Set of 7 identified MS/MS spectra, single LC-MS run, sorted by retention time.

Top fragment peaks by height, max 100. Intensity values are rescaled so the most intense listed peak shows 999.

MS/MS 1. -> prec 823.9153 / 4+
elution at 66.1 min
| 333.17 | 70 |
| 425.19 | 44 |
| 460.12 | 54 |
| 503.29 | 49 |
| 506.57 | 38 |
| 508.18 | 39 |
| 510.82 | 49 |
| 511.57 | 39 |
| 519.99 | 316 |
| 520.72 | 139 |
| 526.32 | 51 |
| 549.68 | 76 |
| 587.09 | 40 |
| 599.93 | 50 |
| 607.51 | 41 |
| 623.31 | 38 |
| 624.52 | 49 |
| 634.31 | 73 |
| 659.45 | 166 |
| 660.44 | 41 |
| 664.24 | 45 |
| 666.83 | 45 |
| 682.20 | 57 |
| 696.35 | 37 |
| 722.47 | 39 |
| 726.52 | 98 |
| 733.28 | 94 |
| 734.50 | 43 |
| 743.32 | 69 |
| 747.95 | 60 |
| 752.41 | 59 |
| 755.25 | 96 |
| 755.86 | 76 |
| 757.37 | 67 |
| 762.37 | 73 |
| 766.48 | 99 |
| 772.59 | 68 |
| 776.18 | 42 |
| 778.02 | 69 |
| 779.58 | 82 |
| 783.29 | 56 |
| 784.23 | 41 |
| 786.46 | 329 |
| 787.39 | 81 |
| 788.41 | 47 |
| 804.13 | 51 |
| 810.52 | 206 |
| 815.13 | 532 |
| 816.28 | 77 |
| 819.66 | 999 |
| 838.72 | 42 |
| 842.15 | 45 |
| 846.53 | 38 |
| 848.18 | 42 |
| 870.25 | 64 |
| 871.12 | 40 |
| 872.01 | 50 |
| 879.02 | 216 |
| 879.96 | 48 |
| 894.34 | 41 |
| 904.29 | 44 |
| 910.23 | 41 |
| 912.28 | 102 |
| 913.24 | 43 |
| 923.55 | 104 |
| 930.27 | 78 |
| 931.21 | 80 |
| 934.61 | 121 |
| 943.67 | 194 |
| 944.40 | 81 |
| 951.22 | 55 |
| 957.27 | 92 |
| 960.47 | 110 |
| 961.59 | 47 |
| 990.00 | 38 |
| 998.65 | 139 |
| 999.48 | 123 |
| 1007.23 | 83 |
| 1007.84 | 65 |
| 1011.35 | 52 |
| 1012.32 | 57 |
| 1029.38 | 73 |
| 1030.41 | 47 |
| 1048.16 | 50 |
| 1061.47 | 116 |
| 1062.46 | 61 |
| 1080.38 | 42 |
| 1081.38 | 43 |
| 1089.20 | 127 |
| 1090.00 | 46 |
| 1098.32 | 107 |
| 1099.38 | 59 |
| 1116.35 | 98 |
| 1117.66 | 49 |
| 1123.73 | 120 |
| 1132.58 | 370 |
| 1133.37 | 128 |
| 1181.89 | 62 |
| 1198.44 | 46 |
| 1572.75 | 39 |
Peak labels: 333.17: y3, 425.19: b4, 503.29: y5, 508.18: b5-H2O, 526.32: b5, 634.31: y6, 664.24: b7-H2O, 682.20: b7, 726.52: y19 3+, 733.28: y7, 755.25: a8 or y20 3+, 783.29: b8, 786.46: y14 2+, 819.66: precursor-H2O 4+, 846.53: y8, 879.02: y16 2+, 912.28: b9-H2O, 913.24: b9-H2O isotope, 930.27: b9, 934.61: y17-H2O 2+, 943.67: y17 2+, 960.47: y9, 961.59: y9 isotope, 998.65: y18-H2O 2+, 1007.23: y18 2+, 1029.38: b10, 1030.41: b10 isotope, 1048.16: b19 2+, 1061.47: y10, 1062.46: y10 isotope, 1089.20: y19 2+, 1098.32: b11-H2O, 1099.38: b11-H2O isotope, 1116.35: b11 or b20 2+, 1123.73: y20-H2O 2+, 1132.58: y20 2+, 1198.44: y11
Rank 1: ETGHTGVTFVSYQEGKPIYHTNIVMGIGEK
Assignment confidence: 0.99
Next best: nothing close
PTMs: none
Elemental formula: C147H226N38O46S
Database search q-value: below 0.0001
Species: Filifactor alocis

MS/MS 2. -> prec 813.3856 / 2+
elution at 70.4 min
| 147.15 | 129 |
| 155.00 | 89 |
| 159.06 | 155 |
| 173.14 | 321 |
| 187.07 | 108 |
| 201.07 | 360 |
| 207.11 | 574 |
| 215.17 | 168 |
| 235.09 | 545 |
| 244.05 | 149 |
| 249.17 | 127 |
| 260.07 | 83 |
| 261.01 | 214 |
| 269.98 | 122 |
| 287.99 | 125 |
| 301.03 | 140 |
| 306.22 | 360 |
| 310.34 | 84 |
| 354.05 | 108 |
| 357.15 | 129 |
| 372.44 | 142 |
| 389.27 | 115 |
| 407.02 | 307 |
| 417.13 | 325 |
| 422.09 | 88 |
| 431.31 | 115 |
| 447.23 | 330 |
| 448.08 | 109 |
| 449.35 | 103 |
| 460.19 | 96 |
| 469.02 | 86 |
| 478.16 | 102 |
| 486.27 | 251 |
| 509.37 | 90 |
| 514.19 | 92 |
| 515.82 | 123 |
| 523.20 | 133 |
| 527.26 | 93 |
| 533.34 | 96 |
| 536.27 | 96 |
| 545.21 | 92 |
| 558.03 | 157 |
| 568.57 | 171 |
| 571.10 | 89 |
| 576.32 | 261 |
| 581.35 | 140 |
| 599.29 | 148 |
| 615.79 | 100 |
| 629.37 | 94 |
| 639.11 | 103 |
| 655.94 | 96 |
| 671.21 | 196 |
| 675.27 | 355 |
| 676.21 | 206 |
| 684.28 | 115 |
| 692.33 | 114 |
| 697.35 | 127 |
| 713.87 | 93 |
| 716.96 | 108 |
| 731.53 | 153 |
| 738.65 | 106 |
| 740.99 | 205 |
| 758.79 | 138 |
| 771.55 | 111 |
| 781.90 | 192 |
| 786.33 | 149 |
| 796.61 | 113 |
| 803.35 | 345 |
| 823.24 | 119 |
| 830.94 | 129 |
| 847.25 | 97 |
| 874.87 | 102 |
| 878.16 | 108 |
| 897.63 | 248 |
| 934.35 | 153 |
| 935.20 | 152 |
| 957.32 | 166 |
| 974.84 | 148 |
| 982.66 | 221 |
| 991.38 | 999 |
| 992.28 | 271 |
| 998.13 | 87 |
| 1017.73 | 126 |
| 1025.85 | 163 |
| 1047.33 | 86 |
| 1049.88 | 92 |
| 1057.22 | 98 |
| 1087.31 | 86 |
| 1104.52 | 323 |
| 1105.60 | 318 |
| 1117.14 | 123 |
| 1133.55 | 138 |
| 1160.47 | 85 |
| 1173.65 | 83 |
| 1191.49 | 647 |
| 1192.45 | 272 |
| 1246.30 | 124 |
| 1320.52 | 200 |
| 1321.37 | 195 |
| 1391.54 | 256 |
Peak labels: 147.15: y1, 159.06: immonium W, 207.11: a2, 235.09: b2, 244.05: y2-NH3, 261.01: y2, 287.99: b3-H2O, 306.22: b3, 417.13: b4-H2O, 447.23: y3, 448.08: y3 isotope, 576.32: y4, 675.27: y5, 676.21: y5 isotope, 692.33: b7, 786.33: y6-NH3, 803.35: y6, 823.24: b8, 934.35: y7, 991.38: y8, 992.28: y8 isotope, 1104.52: y9, 1191.49: y10, 1192.45: y10 isotope, 1320.52: y11, 1321.37: y11 isotope, 1391.54: y12
Rank 1: YAAESLGMQVEWNK
Assignment confidence: 0.99
Next best: nothing close
PTMs: none
Elemental formula: C72H108N18O23S
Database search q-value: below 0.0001
Species: Filifactor alocis

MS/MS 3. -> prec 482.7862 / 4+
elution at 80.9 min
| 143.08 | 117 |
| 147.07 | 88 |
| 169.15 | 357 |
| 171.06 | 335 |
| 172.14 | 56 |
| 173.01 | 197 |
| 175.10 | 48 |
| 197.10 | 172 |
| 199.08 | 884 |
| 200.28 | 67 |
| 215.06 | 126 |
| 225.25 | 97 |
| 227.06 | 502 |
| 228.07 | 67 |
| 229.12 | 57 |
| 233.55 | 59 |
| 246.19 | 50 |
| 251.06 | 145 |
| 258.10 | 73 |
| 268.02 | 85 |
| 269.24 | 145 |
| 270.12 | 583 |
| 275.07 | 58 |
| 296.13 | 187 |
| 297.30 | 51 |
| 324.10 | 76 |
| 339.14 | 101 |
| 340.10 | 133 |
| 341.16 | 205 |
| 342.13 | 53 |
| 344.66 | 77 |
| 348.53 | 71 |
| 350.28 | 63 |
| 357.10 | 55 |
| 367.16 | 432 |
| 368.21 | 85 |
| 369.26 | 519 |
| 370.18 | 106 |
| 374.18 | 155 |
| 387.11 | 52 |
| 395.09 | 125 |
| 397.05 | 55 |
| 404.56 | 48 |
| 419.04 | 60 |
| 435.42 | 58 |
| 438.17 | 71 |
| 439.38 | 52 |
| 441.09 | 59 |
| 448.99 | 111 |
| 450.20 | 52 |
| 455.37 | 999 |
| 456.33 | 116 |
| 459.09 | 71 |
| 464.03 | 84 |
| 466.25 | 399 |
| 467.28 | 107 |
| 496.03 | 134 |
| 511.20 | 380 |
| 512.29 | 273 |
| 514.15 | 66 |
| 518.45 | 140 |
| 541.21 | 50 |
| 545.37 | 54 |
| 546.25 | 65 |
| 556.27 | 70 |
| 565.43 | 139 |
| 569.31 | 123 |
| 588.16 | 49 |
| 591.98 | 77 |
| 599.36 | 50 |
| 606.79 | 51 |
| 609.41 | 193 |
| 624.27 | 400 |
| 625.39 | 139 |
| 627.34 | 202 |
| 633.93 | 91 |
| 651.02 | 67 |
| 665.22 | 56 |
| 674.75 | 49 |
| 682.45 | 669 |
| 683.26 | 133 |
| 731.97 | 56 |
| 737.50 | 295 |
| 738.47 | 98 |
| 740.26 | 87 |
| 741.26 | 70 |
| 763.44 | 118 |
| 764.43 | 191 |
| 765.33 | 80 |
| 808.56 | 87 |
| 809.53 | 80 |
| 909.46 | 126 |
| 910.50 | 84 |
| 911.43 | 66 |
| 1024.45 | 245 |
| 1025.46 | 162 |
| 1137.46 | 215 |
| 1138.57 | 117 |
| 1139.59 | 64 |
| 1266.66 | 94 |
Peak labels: 147.07: y1, 171.06: a2, 199.08: b2, 258.10: y2-NH3, 270.12: b3, 275.07: y2, 341.16: a4, 369.26: b4 or y6 2+, 374.18: y3, 455.37: y12 3+ or y8 2+, 466.25: b5, 467.28: b5 isotope, 511.20: y4, 565.43: b6, 569.31: y10 2+, 624.27: y5, 625.39: y5 isotope, 633.93: y11 2+, 682.45: y12 2+, 731.97: y13 2+, 737.50: y6, 738.47: y6 isotope, 763.44: a8, 808.56: y7, 909.46: y8, 910.50: y8 isotope, 1024.45: y9, 1025.46: y9 isotope, 1266.66: y11
Rank 1: VVAVPVPEIDTAIIHVQK
Assignment confidence: 0.99
Next best: nothing close
PTMs: none
Elemental formula: C89H150N22O25
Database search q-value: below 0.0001
Species: Filifactor alocis

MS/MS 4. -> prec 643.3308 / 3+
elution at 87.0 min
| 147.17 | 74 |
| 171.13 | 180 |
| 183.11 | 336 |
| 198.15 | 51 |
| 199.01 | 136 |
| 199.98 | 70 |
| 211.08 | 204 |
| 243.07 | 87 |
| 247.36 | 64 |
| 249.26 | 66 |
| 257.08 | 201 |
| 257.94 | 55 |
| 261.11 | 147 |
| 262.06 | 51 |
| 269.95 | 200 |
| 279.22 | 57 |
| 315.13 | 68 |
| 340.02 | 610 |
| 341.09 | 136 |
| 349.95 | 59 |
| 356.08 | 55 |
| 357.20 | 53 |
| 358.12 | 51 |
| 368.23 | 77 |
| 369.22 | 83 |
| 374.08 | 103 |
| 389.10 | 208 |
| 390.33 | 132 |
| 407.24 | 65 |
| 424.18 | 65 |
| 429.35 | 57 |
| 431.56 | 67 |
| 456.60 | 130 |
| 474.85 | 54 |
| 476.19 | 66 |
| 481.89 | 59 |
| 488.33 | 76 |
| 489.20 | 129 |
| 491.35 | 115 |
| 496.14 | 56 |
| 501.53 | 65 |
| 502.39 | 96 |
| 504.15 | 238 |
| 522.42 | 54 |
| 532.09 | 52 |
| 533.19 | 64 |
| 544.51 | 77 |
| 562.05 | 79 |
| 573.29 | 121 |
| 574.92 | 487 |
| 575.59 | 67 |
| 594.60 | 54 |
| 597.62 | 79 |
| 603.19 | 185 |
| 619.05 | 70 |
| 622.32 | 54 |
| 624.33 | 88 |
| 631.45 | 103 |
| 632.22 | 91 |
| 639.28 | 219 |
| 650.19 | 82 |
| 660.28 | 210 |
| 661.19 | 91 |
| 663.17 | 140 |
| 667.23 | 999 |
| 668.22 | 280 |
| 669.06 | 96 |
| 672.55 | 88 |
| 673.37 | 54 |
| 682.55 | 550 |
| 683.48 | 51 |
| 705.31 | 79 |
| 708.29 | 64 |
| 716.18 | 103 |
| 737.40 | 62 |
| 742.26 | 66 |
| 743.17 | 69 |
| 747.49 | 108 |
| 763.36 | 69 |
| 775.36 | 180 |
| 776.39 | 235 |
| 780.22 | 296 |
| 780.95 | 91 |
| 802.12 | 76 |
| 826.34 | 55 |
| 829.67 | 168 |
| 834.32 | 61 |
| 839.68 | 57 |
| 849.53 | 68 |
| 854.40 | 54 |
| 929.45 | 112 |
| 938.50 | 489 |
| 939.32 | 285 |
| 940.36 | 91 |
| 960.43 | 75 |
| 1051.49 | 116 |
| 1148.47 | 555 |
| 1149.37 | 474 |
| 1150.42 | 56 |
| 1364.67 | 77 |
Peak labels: 147.17: y1, 243.07: b2-H2O, 261.11: b2, 389.10: y3, 488.33: y4, 504.15: b4, 574.92: y10 2+, 631.45: y11 2+, 639.28: a5, 650.19: b5-NH3, 660.28: y6, 661.19: y6 isotope, 667.23: b5, 668.22: b5 isotope, 763.36: b6-NH3, 775.36: y7, 780.22: b6, 834.32: y14 2+, 938.50: y8, 939.32: y8 isotope, 1051.49: y9, 1148.47: y10, 1149.37: y10 isotope
Rank 1: M[+15.9949]LENYIPIYDATVIEK
Assignment confidence: 0.99
Next best: nothing close
PTMs: oxidation on M1
Elemental formula: C88H138N18O28S
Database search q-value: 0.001
Species: Filifactor alocis

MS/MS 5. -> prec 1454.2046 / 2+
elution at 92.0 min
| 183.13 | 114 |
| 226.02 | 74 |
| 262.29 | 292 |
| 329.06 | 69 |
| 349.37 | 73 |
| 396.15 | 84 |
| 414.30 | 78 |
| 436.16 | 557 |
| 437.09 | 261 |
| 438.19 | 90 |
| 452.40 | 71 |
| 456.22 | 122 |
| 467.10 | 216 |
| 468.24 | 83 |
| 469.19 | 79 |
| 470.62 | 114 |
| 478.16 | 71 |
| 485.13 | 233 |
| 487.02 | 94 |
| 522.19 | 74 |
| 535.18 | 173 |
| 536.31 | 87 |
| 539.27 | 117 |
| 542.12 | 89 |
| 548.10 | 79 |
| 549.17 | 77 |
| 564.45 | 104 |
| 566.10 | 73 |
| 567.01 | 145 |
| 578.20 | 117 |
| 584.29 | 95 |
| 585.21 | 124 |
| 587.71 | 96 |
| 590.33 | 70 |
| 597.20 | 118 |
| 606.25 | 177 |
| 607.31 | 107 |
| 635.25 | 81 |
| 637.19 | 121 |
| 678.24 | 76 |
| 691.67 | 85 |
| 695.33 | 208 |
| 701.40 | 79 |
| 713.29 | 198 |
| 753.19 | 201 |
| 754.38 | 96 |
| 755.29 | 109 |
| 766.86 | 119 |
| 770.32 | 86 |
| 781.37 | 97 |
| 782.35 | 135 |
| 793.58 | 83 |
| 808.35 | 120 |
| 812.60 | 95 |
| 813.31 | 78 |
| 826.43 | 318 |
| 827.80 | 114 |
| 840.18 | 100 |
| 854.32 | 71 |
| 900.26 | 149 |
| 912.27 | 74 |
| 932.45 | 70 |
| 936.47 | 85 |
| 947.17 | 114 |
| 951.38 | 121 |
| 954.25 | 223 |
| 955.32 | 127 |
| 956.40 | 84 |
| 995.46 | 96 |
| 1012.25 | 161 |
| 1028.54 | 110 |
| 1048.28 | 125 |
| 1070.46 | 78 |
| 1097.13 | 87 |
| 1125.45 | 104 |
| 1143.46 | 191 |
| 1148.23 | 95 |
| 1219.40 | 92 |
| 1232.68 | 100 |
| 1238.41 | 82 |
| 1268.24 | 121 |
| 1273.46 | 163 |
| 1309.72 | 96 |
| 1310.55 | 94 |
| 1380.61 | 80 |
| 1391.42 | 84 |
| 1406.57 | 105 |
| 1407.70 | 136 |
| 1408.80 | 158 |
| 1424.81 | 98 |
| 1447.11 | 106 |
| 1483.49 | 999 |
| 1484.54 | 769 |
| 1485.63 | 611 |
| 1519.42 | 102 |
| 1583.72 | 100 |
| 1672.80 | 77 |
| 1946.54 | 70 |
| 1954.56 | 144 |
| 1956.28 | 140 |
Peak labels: 226.02: b3, 262.29: y2, 349.37: y3, 396.15: b5-H2O, 414.30: b5, 436.16: y4, 467.10: b6-H2O, 468.24: b6-H2O isotope, 485.13: b6, 535.18: y5, 566.10: b7-H2O, 584.29: b7, 606.25: y6, 695.33: b8-H2O, 713.29: b8, 753.19: y7, 754.38: y7 isotope, 808.35: b9-H2O, 826.43: b9, 900.26: y8, 936.47: b10-H2O, 954.25: b10, 955.32: b10 isotope, 1028.54: y9, 1125.45: y10-H2O, 1143.46: y10, 1238.41: b13, 1406.57: b15-H2O, 1407.70: b15-NH3, 1424.81: b15, 1483.49: y14, 1484.54: y14 isotope
Rank 1: AGPSTAVEIQGLNSVPDAGDQFFAVSSDK
Assignment confidence: 0.99
Next best: nothing close
PTMs: none
Elemental formula: C126H195N33O46
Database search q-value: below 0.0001
Species: Filifactor alocis

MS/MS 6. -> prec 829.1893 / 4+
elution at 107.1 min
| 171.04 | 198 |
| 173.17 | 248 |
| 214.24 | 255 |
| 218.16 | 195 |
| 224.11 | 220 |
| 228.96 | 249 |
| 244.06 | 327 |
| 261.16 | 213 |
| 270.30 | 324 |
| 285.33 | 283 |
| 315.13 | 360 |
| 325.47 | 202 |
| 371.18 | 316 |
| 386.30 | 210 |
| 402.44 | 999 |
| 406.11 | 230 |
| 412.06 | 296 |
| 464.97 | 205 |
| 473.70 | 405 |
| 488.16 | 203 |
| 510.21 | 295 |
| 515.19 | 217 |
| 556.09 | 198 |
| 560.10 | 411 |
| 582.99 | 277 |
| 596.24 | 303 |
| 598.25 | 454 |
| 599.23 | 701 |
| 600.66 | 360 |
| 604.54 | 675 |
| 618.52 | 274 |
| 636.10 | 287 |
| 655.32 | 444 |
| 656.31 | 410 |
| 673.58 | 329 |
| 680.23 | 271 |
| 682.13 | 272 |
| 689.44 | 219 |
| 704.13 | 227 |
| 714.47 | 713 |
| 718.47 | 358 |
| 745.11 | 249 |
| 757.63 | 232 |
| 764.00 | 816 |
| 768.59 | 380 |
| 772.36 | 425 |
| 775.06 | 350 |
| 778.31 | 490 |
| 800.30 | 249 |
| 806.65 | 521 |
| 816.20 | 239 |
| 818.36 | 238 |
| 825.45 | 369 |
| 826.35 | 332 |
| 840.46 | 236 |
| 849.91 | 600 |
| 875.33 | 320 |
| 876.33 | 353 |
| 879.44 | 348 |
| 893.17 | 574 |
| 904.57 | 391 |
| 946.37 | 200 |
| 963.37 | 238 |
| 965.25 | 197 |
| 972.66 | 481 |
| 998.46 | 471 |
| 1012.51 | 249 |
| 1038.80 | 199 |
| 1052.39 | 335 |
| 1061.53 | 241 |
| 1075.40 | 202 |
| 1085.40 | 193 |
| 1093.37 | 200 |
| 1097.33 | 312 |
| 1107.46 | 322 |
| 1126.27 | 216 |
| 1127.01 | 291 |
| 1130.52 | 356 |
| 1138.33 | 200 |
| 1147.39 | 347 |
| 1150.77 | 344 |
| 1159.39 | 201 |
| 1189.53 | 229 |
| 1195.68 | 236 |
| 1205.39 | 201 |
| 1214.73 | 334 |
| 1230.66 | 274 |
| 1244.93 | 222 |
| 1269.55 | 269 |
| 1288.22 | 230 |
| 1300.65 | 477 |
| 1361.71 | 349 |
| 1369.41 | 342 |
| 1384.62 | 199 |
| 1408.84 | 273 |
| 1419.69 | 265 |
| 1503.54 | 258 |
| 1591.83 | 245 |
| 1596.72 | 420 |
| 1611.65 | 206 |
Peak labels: 173.17: a2, 402.44: y4, 598.25: y6, 599.23: b6, 655.32: y7, 768.59: y8, 806.65: y17 2+, 825.45: y9, 849.91: y18 2+, 972.66: y10, 1085.40: y11, 1195.68: b12, 1269.55: y13, 1384.62: y14, 1611.65: y17
Rank 1: AEELGVTPLATIVSYASAGVDPSIM[+15.9949]GIGPVPASK
Assignment confidence: 0.90
Next best: nothing close
PTMs: oxidation on M25
Elemental formula: C147H241N35O49S
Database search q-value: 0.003
Species: Filifactor alocis

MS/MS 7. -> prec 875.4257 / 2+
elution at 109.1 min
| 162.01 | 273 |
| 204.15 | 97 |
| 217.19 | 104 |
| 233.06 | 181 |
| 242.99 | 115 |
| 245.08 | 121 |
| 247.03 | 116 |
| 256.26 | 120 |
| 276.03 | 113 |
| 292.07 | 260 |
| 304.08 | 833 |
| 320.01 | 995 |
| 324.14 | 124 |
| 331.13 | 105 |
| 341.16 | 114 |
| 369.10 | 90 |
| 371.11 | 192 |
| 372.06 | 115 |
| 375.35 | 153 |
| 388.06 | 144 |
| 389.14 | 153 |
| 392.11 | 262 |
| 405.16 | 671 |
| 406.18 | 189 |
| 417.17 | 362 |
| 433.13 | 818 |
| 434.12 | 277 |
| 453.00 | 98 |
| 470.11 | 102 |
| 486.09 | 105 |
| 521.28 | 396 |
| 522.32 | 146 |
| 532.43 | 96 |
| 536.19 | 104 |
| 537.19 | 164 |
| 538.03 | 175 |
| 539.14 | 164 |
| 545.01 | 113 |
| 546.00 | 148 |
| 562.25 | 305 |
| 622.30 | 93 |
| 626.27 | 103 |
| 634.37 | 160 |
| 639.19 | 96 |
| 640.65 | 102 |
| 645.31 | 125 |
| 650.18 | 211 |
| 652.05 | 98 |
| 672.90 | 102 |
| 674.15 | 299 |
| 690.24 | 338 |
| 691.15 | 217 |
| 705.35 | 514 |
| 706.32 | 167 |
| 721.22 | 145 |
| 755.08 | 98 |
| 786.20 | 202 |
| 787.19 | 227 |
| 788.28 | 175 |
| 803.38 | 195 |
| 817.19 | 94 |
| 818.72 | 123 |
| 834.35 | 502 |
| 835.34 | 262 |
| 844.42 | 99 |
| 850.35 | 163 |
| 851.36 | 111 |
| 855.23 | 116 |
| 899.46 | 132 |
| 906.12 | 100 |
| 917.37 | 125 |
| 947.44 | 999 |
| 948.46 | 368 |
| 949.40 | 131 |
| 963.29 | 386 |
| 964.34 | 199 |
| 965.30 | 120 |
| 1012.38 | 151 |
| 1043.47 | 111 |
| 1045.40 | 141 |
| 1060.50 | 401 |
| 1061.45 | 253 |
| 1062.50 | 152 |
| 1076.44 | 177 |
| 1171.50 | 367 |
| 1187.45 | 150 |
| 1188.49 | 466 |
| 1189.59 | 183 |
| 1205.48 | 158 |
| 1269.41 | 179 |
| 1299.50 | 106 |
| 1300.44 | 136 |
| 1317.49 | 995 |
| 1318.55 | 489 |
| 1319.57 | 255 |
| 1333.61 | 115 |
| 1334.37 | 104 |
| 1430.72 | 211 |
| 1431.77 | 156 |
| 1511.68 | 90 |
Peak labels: 162.01: a1, 276.03: a2 or y2-H2O, 304.08: b2, 389.14: a3, 417.17: b3, 537.19: y4, 546.00: b4, 650.18: y5, 674.15: b5, 721.22: y6, 787.19: b6, 850.35: y7, 851.36: y7 isotope, 963.29: y8, 964.34: y8 isotope, 1012.38: b8-NH3, 1076.44: y9, 1333.61: y11
Rank 1: [+42.0106]-M[+15.9949]NIEQILEAIENM[+15.9949]K
Assignment confidence: 0.90
Next best: nothing close
PTMs: acetylation on the N-terminus, oxidation on M1 and oxidation on M13
Elemental formula: C73H124N18O27S2
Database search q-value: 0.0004
Species: Filifactor alocis

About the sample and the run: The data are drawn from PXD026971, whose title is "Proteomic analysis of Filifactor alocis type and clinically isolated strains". The sample comes from Filifactor alocis. Plate-grown cells (FAA, anaerobic, 3 days) suspended in PBS, digested with PreOmics iST kit; nano-LC C18 (EASY-Spray) 110 min gradient, Orbitrap Fusion DDA, HCD ion trap MS/MS; pooled reference sample for Progenesis label-free quantification. Recorded for this sample: material: cells; medium: fastidious anaerobe agar; time: 3 days; extract: tryptic digest (PreOmics iST). Digestion: trypsin. The spectra come from Orbitrap Fusion, and fragmentation was by HCD. Expect fragment mass errors of up to 0.5 m/z.